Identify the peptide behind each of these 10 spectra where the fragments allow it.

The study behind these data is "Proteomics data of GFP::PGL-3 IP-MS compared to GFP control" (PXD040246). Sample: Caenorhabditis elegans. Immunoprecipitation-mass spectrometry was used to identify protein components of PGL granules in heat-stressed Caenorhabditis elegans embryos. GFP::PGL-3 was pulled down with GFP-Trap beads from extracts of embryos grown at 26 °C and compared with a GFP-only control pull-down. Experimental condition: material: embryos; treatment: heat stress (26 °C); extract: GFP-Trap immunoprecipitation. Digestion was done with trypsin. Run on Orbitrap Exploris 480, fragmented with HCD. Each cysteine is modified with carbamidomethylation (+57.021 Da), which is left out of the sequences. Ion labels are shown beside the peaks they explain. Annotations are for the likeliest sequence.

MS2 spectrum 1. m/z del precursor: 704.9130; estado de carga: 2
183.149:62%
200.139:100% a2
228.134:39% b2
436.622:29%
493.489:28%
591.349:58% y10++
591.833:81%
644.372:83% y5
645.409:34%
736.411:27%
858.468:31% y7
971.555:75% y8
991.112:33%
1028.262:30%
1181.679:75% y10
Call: QVPIIDVPTLWK
Conf.: 90%
Calculated monoisotopic mass: 1407.8126 Da; Precursor error: -0.8 ppm; Source protein: Uncharacterized protein T20B12.3 (T20B12.3, P41843)

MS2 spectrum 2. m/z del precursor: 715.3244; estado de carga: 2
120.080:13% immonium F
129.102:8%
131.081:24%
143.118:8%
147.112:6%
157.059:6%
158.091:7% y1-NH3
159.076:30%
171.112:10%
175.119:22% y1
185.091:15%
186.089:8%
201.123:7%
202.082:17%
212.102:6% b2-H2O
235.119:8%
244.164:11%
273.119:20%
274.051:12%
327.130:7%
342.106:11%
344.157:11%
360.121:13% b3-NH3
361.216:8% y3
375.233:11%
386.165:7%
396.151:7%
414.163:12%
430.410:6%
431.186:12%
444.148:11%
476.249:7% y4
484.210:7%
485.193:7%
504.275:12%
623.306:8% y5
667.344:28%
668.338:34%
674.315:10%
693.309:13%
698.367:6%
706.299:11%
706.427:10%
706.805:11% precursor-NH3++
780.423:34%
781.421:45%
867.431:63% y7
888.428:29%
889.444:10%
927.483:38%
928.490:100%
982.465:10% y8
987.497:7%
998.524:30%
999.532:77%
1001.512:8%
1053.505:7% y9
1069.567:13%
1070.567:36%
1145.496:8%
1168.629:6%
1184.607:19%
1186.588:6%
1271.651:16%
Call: QTM[Oxidation]ADPFFDSVR
Conf.: 95%
Calculated monoisotopic mass: 1428.6344 Da; Precursor error: -0.1 ppm; Source protein: Adenylosuccinate lyase (adsl-1, Q21774)

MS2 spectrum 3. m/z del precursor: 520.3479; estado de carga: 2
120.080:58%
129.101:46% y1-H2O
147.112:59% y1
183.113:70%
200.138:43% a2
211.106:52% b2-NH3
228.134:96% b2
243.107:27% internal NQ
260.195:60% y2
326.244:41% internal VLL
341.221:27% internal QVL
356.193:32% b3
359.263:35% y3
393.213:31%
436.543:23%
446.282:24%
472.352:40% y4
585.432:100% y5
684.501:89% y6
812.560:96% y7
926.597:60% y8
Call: LNQVLLVLK
Conf.: 99%
Calculated monoisotopic mass: 1038.6801 Da; Precursor error: +1.1 ppm; Source protein: Cullin-5 (cul-5, Q23639)

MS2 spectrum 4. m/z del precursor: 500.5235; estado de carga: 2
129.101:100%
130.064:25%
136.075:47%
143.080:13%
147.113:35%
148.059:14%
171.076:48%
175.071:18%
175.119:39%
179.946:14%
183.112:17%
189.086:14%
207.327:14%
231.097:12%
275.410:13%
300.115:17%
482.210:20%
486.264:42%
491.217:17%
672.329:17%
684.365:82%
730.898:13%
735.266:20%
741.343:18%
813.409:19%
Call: no confident match

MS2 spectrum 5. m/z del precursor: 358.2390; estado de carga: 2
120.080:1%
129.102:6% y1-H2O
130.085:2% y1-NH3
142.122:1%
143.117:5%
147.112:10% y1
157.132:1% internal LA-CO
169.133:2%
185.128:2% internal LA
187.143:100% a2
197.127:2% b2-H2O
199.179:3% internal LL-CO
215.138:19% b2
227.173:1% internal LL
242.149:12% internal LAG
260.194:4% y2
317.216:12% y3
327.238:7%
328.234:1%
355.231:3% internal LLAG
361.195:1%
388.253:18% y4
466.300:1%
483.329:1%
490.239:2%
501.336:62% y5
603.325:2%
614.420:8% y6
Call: TLLAGLK
Conf.: 98%
Calculated monoisotopic mass: 714.4640 Da; Precursor error: -0.7 ppm; Source protein: Clathrin light chain (clic-1, P90961)

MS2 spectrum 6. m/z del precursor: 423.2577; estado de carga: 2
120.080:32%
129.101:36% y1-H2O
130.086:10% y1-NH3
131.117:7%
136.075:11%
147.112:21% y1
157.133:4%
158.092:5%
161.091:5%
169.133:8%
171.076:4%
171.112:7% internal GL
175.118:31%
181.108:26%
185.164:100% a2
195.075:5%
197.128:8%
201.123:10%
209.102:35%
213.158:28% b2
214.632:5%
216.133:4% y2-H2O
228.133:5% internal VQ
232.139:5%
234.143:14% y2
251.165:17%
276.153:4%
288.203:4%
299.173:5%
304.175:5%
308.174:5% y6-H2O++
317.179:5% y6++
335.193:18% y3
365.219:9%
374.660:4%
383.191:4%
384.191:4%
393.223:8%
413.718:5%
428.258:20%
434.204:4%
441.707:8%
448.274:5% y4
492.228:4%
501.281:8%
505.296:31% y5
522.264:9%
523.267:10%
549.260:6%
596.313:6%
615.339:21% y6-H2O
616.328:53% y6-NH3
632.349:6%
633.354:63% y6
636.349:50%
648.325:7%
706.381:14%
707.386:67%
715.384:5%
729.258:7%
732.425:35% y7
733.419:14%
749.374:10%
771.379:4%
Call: IVQGLTSK
Conf.: 99%
Calculated monoisotopic mass: 844.5018 Da; Precursor error: -1.1 ppm; Source protein: Replication factor C subunit 2 (rfc-2, O44175)

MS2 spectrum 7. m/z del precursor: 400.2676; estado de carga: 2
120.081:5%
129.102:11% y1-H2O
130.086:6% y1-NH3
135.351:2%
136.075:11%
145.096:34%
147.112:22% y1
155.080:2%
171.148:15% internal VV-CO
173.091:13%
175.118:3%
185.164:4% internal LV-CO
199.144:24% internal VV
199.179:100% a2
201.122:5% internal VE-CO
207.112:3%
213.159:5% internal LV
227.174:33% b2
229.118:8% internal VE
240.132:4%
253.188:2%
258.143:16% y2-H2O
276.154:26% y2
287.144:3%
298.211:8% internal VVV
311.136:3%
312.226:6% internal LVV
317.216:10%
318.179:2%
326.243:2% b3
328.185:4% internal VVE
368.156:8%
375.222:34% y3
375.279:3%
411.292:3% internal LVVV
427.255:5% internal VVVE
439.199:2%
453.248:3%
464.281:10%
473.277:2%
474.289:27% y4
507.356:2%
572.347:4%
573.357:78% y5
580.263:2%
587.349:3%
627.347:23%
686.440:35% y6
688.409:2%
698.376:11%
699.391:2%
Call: LLVVVEK
Conf.: 95%
Calculated monoisotopic mass: 798.5215 Da; Precursor error: -1.1 ppm; Source protein: Cullin-associated NEDD8-dissociated protein 1 (cand-1, G5ED41)

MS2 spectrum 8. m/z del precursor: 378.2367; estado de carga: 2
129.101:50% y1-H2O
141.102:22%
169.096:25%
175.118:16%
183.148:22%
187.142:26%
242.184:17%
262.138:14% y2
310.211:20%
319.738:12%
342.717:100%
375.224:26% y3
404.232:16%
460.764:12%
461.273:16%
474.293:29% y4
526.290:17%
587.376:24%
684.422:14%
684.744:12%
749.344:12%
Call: IAPVIDK
Conf.: 65%

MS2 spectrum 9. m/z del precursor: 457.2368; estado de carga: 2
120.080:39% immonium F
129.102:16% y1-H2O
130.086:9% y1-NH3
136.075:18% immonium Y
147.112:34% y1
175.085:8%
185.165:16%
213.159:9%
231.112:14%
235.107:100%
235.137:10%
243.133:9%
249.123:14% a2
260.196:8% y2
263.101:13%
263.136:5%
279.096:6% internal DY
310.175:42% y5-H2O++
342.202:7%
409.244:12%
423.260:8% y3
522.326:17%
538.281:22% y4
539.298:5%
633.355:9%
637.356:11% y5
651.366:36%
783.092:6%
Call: EFVDYLK
Conf.: 90%
Calculated monoisotopic mass: 912.4593 Da; Precursor error: -0.3 ppm

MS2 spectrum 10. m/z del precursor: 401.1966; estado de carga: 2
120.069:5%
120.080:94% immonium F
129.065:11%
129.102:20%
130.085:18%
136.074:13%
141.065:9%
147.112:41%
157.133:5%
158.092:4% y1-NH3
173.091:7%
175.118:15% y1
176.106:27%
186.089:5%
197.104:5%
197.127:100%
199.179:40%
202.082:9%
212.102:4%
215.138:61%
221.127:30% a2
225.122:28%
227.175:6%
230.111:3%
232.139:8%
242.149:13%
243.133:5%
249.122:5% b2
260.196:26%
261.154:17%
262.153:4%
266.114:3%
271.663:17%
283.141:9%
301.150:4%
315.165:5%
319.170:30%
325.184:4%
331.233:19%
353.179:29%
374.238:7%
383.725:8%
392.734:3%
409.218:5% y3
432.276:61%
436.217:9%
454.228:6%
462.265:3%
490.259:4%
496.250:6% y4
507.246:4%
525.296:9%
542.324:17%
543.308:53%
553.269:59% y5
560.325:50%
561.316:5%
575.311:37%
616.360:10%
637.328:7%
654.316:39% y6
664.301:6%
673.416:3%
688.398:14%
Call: FTGSSFR
Conf.: 85%
Calculated monoisotopic mass: 800.3817 Da; Precursor error: -3.8 ppm; Source protein: DDB1- and CUL4-associated factor homolog 1 (dcaf-1, Q21106)